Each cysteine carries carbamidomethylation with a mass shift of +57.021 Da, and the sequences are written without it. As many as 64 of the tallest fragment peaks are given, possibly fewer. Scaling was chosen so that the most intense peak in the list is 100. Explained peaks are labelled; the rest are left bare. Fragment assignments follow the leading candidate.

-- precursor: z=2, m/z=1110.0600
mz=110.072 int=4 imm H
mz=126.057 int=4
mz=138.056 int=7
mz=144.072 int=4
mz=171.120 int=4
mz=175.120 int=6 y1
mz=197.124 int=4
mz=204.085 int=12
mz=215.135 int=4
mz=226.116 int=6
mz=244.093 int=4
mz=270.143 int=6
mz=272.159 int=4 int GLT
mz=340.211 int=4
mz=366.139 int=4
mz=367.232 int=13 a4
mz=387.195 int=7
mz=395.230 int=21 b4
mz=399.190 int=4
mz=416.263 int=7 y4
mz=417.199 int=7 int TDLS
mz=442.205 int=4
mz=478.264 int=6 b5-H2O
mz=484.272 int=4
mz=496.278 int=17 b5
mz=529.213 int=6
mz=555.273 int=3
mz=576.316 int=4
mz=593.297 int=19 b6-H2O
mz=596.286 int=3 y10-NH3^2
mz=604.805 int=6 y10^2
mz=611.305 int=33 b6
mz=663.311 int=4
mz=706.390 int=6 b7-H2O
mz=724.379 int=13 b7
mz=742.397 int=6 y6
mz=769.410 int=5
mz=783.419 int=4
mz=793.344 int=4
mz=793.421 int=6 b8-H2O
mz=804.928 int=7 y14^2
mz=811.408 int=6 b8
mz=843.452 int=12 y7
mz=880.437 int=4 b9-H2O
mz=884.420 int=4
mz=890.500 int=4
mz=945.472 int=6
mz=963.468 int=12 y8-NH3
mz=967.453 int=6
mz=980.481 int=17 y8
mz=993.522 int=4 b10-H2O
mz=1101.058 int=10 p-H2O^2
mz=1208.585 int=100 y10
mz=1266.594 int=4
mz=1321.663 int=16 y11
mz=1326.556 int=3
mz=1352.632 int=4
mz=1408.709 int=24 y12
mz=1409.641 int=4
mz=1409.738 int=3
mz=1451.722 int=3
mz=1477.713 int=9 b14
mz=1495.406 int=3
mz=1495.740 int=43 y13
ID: (pyro)-QLGLTDLSSLPMHTYYVAAR
Probability correct: 0.99
Molecular formula: C100H155N25O30S
Monoisotopic mass: 2218.1092 Da
Explained intensity: 73%
Bond coverage: 12 of 19
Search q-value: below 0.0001
Stretches of unproven order: Q1-L4, P11-M12, V17-A19

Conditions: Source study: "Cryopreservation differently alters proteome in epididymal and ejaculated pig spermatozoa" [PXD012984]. Organism: Sus scrofa domesticus. Sperm pellets extracted in urea/thiourea/CHAPS buffer, cleaned by 1D SDS-PAGE, in-gel trypsin digestion; nanoLC C18 180 min gradient on TripleTOF 5600, data-dependent acquisition for the spectral library and SWATH for quantification. Conditions of this sample: material: spermatozoa. Proteolysis: trypsin. Mass spectrometer: TripleTOF 5600.